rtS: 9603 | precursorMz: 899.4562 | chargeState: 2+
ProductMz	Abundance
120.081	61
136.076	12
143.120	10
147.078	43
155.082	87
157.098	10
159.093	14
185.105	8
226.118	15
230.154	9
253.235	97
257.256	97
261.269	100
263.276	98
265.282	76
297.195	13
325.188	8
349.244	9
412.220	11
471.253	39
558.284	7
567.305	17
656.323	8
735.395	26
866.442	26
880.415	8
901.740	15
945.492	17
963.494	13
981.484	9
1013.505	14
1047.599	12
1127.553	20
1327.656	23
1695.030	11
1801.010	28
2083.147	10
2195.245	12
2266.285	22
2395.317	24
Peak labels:
y1: 147.078
y5: 471.253
y6: 558.284
b2: 567.305
b4: 735.395
b5: 866.442
b6: 1013.505
b7: 1127.553
b9: 1327.656
internal-PGA: 226.118
imm(F): 120.081
Best hit: (+304.21)-FDPAMFNISPGAVQ
How sure: very strong
Mods: a TMTpro tag on the N-terminus | Monoisotopic mass: 1796.9092 Da | Explained intensity: 26% | Source protein: NudC domain-containing protein 3 (Nudcd3, G3HMA9) | Protein positions: 349-362 | Species: Cricetulus griseus

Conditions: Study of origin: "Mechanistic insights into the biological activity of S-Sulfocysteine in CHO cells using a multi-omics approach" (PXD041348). The sample under study is from Cricetulus griseus. Sample conditions: run type: fraction series; strain: CHO-K1 GS; material: cells; extract: tryptic peptides, high pH reversed-phase fraction; fraction: fraction 4. Peptides were produced with trypsin as the protease. Spectra from timsTOF Pro.